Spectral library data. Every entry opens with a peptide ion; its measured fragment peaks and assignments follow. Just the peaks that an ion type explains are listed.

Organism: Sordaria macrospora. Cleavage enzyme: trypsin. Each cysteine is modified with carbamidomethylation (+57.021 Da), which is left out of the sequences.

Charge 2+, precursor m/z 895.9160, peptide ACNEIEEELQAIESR
175.119 / 11 y(1)
232.075 / 28 b(2)
262.151 / 27 y(2)
346.119 / 14 b(3)
357.178 / 9 int NEI
391.194 / 34 y(3)
458.131 / 9 b(4)-NH3
475.160 / 40 b(4)
504.279 / 21 y(4)
575.313 / 36 y(5)
703.376 / 32 y(6)
816.464 / 25 y(7)
945.502 / 28 y(8)
1074.540 / 58 y(9)
1203.588 / 100 y(10)
Match confidence: 99%